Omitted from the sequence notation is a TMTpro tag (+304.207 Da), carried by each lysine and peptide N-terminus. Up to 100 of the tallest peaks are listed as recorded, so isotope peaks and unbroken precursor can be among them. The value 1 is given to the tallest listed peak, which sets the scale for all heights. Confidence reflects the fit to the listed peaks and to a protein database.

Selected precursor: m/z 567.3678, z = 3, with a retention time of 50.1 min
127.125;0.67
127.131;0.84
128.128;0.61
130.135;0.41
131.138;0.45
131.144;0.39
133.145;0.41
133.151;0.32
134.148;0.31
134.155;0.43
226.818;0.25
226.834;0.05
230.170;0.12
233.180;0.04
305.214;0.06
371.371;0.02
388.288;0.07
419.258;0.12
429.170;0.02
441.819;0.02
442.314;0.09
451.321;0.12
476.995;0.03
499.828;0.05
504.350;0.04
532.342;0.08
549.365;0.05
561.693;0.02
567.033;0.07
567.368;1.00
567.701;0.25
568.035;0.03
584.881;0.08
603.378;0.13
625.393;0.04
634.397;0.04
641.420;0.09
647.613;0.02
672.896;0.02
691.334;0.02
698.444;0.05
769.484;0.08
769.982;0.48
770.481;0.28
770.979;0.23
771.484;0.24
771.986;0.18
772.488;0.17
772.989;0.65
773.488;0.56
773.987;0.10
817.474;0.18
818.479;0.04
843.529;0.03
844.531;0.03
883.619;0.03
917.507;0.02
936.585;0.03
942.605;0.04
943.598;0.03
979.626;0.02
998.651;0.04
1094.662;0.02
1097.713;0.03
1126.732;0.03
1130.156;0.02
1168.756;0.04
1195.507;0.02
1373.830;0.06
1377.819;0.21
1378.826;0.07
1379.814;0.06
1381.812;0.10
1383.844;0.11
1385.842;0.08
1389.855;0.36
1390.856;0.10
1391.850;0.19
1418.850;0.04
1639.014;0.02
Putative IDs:
  NLAVDKK [99%]
Mods: only the fixed ones
Formula: C58[13C]21H137N13[15N]6O20
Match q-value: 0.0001
Protein match: Adventurous gliding motility protein R (B9G79_14325, A0A1Z3NDL7)
Species: Bdellovibrio bacteriovorus
Marked peaks: 127.125 reporter | 127.131 reporter | 128.128 reporter | 130.135 reporter | 131.138 reporter | 131.144 reporter | 133.145 reporter | 133.151 reporter | 134.148 reporter | 134.155 reporter | 305.214 intact tag | 419.258 b1 | 442.314 y2++ | 451.321 y1 | 499.828 y3++ | 504.350 a2 | 532.342 b2 | 549.365 y4++ | 561.693 precursor-NH3+++ | 567.368 precursor+++ | 567.701 precursor+++ M+1 | 568.035 precursor+++ M+2 | 584.881 y5++ | 603.378 b3 | 625.393 b6++ | 641.420 y6++ | 817.474 b5 | 818.479 b5 M+1 | 883.619 y2 | 998.651 y3 | 1097.713 y4 | 1168.756 y5

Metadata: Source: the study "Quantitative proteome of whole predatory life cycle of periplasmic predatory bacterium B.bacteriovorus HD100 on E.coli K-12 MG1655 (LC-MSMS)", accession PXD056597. Sample from Bdellovibrio bacteriovorus HD100. Conditions of this sample: strain: HD100 and K-12 MG1655; material: cell pellet; genotype: wild type; medium: Ca/HEPES buffer. Proteins were cut into peptides with trypsin. These spectra were measured on Orbitrap Fusion Lumos.